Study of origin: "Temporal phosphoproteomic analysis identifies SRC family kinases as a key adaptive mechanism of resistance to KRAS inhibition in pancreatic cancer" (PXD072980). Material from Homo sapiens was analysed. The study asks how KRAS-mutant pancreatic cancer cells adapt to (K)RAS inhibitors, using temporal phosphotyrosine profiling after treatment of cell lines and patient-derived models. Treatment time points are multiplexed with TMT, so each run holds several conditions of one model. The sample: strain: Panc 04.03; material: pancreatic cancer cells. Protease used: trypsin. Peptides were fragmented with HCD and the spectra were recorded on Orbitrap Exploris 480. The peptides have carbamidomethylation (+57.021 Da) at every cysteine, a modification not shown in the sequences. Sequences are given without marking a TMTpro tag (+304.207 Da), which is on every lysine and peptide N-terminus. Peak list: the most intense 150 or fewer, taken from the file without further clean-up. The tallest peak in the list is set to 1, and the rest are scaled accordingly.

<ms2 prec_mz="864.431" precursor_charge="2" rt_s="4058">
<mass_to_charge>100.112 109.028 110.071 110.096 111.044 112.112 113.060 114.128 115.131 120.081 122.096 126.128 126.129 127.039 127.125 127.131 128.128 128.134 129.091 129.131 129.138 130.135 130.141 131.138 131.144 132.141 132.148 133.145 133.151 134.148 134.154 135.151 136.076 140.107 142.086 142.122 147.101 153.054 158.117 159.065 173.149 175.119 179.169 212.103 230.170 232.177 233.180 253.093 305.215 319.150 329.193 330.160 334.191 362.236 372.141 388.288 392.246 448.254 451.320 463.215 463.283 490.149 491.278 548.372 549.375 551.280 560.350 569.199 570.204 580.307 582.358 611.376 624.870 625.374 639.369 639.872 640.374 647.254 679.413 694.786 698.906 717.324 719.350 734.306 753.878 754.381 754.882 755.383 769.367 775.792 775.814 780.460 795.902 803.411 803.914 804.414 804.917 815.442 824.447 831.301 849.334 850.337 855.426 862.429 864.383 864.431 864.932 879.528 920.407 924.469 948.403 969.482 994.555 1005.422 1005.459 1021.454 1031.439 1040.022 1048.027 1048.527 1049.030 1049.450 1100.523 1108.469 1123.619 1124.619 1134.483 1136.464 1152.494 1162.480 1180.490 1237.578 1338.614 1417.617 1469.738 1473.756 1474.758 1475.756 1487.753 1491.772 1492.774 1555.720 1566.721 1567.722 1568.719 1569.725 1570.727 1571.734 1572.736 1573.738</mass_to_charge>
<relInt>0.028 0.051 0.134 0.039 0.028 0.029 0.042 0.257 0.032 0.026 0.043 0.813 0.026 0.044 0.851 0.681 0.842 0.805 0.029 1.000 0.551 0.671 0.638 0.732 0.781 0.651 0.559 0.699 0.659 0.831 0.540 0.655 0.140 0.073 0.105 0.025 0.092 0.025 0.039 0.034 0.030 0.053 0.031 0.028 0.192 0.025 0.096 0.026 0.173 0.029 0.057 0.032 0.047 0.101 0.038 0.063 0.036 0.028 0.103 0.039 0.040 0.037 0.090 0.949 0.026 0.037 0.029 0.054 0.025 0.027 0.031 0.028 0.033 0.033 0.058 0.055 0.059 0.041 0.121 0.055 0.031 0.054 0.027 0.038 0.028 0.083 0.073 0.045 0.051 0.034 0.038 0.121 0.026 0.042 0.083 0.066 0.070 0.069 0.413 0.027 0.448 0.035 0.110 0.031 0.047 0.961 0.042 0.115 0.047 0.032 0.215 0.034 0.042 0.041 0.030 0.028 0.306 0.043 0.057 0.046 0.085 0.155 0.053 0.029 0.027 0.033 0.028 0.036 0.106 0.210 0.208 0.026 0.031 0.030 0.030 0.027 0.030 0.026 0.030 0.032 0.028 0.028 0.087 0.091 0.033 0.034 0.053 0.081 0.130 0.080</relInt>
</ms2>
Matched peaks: {"451.320": "y1 +K", "548.372": "y2 +P", "679.413": "y3 +M", "780.460": "y4 +T", "879.528": "y5 +V", "994.555": "y6 +D", "1237.578": "y7 +Y[Phospho]", "362.236": "b1 +G", "491.278": "b2 +E", "734.306": "b3 +Y[Phospho]", "849.334": "b4 +D", "948.403": "b5 +V", "1049.450": "b6 +T", "1180.490": "b7 +M", "1031.439": "b6-H2O", "1162.480": "b7-H2O", "463.283": "a2", "920.407": "a5", "1021.454": "a6", "1152.494": "a7", "815.442": "precursor-H3PO4 2+", "855.426": "precursor-H2O 2+", "864.431": "precursor 2+", "136.076": "immonium Y", "305.215": "tag ion", "126.128": "tag reporter", "126.129": "tag reporter", "127.125": "tag reporter", "127.131": "tag reporter", "128.128": "tag reporter", "128.134": "tag reporter", "129.131": "tag reporter", "129.138": "tag reporter", "130.135": "tag reporter", "130.141": "tag reporter", "131.138": "tag reporter", "131.144": "tag reporter", "132.141": "tag reporter", "132.148": "tag reporter", "133.145": "tag reporter", "133.151": "tag reporter", "134.148": "tag reporter", "134.154": "tag reporter", "135.151": "tag reporter", "549.375": "y2 isotope", "850.337": "b4 isotope", "864.932": "precursor 2+ isotope"}
Assignment: GEY[Phospho]DVTMPK - 0.99
Bonds covered: 8 of 8; Protein's organism: Homo sapiens; Precursor neutral mass: 1726.847 Da; Order not fixed by the main ion series: none